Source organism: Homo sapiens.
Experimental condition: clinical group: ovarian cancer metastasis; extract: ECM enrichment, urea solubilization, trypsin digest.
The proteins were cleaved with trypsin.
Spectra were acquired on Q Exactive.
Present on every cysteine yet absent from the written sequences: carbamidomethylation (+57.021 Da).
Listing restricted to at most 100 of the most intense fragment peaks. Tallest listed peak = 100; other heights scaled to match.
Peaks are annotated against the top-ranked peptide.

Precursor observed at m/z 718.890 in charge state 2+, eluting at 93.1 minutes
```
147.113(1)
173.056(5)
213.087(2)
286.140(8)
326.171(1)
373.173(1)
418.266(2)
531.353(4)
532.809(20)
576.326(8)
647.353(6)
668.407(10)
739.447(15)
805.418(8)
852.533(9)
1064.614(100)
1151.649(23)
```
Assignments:
y1 147.113
b1 173.056
internal-PD 213.087
b2 286.140
internal-PDI 326.171
b3 373.173
y4 418.266
y5 531.353
y10²⁺ 532.809
y11²⁺ 576.326
internal-PDIAHL 647.353
y6 668.407
y7 739.447
y8 852.533
y10 1064.614
y11 1151.649
Plausible peptides:
  [+43.0058]-ELSPDIAHLASLK (confidence 0.90)
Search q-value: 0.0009; Protein match: Leucine-rich repeat-containing protein 47 (LRRC47, Q8N1G4); Protein's organism: Homo sapiens; Order taken from the database: P4-D5, A10-L12